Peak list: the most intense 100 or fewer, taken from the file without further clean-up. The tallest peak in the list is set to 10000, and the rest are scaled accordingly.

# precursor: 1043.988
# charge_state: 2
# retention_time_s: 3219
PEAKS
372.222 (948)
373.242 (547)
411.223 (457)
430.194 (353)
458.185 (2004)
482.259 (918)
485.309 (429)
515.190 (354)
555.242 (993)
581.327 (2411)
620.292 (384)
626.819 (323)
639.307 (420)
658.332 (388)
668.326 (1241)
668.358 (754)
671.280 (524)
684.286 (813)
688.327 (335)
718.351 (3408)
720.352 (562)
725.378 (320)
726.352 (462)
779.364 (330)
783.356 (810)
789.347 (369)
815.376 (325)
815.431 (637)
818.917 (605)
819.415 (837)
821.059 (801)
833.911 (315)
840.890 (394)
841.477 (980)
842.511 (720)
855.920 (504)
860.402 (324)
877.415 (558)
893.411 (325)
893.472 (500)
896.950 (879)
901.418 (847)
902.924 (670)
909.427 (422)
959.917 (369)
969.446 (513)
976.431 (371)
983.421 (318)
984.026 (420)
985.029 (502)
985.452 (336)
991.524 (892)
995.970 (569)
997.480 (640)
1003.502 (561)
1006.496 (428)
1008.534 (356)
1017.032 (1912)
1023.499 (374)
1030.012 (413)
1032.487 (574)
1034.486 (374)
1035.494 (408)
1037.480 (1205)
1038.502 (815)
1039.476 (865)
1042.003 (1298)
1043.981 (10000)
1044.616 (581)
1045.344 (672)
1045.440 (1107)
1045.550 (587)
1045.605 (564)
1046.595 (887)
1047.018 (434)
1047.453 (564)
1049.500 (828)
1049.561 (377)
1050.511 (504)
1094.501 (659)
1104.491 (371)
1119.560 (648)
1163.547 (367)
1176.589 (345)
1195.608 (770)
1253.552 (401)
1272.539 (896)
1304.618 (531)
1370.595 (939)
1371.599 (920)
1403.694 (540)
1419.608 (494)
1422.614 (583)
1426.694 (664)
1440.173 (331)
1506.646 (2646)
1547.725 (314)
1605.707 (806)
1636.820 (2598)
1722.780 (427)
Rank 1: VADPVVSFC(cam)ETVVESSSM(ox)K (99%)
Mods: carbamidomethylation on C9 and oxidation on M18 | Theoretical neutral mass: 2085.9599 Da | Bonds covered: 9 of 18 | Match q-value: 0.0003 | Neutral mass: 2085.961 Da
Peak assignments:
411.223 DPVV internal
482.259 b5
555.242 y5
581.327 b6
668.358 b7
684.286 y6
783.356 y7
815.431 b8
901.418 y16++
985.452 y18-H2O++
1043.981 precursor++
1094.501 y10-H2O
1104.491 b10
1272.539 y11
1304.618 b12
1403.694 b13
1419.608 y12
1506.646 y13
1605.707 y14

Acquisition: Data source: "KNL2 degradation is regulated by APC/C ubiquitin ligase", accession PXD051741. The sample is from Arabidopsis thaliana. The sample: extract: IgG bead affinity purification, in-gel tryptic digest. Peptides were produced with trypsin as the protease. What were the spectra measured on? maXis.